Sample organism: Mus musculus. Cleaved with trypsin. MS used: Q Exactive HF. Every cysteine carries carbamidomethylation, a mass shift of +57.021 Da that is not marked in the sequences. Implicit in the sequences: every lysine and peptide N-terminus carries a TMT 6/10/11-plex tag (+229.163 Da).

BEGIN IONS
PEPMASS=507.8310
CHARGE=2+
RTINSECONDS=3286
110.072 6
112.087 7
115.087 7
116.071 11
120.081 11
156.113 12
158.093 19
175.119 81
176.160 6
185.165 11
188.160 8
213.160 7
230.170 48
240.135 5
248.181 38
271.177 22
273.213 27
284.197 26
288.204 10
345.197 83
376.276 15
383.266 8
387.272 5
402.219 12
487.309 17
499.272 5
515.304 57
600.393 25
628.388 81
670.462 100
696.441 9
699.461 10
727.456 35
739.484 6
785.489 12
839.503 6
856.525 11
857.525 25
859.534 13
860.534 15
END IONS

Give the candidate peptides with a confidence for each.
N(+0.98)GLLVIR (confidence 99%)

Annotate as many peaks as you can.
670.46 y(6)
345.20 b(1)
628.39 b(4)
175.12 y(1)
515.30 b(3)
230.17 cleaved tag
727.46 b(5)
284.20 int GLL
600.39 a(4)
271.18 y(2)-NH3
158.09 y(1)-NH3
487.31 a(3)
402.22 b(2)
185.17 int LV-CO
699.46 a(5)
288.20 y(2)
383.27 int GLLV
213.16 int LV
112.09 imm. R-NH3
387.27 y(3)

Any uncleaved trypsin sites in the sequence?
No missed sites.

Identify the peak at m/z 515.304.
m/z 515.304 represents b(3), namely the first 3 residues (NGL), charge 1+.

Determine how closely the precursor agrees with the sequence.
The expected m/z is 507.8291, making the error +3.8 ppm.

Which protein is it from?
Nucleoredoxin (Nxn, P97346), residues 149 to 155.